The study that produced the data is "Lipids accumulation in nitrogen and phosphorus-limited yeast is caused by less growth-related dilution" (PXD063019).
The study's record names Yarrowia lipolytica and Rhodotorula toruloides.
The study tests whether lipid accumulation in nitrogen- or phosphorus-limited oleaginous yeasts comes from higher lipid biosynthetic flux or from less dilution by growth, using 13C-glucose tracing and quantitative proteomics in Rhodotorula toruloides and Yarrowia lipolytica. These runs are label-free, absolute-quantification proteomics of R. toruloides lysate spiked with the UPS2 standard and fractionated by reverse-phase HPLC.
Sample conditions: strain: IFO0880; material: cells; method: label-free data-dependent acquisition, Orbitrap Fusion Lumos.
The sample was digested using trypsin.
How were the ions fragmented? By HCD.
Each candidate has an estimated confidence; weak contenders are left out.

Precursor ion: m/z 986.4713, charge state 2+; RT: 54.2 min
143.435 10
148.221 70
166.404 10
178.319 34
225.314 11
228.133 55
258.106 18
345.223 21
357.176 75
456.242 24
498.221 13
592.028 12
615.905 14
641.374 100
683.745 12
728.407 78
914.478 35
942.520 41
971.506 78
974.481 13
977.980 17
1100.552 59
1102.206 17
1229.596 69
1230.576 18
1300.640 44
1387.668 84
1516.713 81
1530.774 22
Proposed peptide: VQEVESAEEGWSPAQGIR (confidence 0.99)
Mods: none; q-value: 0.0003; Organism: Rhodotorula toruloides
Ion assignments: {"228.13": "b2", "258.11": "QE internal", "345.22": "y3", "357.18": "b3", "456.24": "b4", "641.37": "y6", "728.41": "y7", "914.48": "y8", "971.51": "y9", "1100.55": "y10", "1229.60": "y11", "1300.64": "y12", "1387.67": "y13", "1516.71": "y14"}